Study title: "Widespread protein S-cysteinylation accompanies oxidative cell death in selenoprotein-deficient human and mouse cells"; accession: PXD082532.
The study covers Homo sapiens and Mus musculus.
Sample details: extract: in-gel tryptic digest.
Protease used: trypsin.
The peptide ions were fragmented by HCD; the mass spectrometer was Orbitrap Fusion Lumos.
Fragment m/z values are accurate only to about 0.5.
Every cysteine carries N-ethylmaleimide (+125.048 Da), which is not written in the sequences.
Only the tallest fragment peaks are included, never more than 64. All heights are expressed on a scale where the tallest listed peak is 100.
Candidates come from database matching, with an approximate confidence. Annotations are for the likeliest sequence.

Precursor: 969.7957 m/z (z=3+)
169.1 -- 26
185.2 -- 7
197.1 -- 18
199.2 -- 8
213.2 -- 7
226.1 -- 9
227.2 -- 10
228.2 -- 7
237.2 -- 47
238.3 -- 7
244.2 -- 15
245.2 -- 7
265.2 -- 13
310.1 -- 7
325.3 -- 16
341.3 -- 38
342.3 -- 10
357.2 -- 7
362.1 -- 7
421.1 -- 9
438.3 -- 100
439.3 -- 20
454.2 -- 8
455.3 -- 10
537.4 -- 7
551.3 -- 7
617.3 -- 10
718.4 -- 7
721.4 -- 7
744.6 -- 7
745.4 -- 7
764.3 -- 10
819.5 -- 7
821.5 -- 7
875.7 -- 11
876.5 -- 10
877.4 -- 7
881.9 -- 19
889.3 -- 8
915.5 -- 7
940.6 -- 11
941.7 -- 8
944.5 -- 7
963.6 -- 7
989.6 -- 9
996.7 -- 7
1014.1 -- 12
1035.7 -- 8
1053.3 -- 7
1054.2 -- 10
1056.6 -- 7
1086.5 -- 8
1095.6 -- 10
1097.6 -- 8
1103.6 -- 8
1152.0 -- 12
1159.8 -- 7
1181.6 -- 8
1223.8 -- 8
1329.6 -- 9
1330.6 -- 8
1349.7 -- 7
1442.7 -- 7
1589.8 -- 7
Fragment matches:
244.2 → y2
341.3 → y3
438.3 → y4
537.4 → y5
821.5 → y7
1181.6 → y10
819.5 → y13^2
940.6 → y15^2
1014.1 → y16^2
1095.6 → y17^2
881.9 → y21^3
265.2 → b2
362.1 → b3
718.4 → b6
226.1 → y2-H2O
227.2 → y2-NH3
1086.5 → y17-H2O^2
1103.6 → b17-H2O^2
237.2 → a2
439.3 → y4 M+1
Possible sequences:
1) TYPVQEYFLEDCIQMTHFVPPPK | 0.99
Modifications: only the fixed ones | Theoretical neutral mass: 2906.3659 Da | Share of listed intensity explained: 49% | Bonds covered: 12 of 22 | Protein match: ATP-dependent RNA helicase A (DHX9, Q08211) | Order taken from the database: T1-Y2, V4-E6, L9-E10, D11-I13, Q14-T16, H17-F18, P22-K23